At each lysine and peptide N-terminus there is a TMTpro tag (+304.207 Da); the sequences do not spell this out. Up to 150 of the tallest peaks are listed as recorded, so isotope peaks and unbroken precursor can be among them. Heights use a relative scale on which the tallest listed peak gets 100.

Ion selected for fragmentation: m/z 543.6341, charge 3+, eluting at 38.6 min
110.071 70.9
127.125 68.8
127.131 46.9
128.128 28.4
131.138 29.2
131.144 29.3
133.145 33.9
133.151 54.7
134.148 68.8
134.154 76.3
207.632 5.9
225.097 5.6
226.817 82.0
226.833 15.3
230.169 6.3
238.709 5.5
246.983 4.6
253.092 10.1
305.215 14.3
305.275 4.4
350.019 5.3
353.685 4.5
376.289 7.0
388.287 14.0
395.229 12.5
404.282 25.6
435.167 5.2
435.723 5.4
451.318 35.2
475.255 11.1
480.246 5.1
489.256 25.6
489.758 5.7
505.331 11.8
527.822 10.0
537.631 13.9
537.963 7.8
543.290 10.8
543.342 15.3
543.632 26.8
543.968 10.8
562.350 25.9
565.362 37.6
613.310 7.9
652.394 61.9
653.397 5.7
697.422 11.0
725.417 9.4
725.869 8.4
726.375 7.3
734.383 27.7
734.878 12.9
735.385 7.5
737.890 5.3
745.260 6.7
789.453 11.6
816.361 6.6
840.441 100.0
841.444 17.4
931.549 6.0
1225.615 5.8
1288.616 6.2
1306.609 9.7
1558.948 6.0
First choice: VTGYDHSNK (confidence 99%)
PTMs: only the fixed ones; Precursor mass error: -0.6 ppm; Explained intensity: 76%; Cleavages seen: 8 of 8; Protein match: Fe-S oxidoreductase (Bd1940, Q6MLR6); Protein positions: 422-430; Species: Bdellovibrio bacteriovorus; Neutral mass: 1627.880 Da; Order not shown by the fragments: none
Matched peaks: {"110.071": "imm(H)", "127.125": "reporter", "127.131": "reporter", "128.128": "reporter", "131.138": "reporter", "131.144": "reporter", "133.145": "reporter", "133.151": "reporter", "134.148": "reporter", "134.154": "reporter", "225.097": "internal HS", "253.092": "internal DH", "305.215": "intact tag", "376.289": "a1", "395.229": "y4^2", "404.282": "b1", "451.318": "y1", "480.246": "b6-18^2", "489.256": "b6^2", "489.758": "b6^2 iso1", "505.331": "b2", "537.631": "parent-18^3", "537.963": "parent-18^3 iso1", "543.632": "parent^3", "543.968": "parent^3 iso1", "562.350": "b3", "565.362": "y2", "613.310": "y8^2", "652.394": "y3", "653.397": "y3 iso1", "697.422": "a4", "725.417": "b4", "789.453": "y4", "840.441": "b5", "841.444": "b5 iso1", "1225.615": "y8"}

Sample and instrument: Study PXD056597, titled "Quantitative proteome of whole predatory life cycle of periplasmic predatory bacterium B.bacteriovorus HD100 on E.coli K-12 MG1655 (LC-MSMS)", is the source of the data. The sample was sourced from Bdellovibrio bacteriovorus HD100. Recorded for this sample: strain: HD100 and K-12 MG1655; material: cell pellet; genotype: wild type; medium: Ca/HEPES buffer. Proteolysis was carried out with trypsin. These spectra were measured on Orbitrap Fusion Lumos.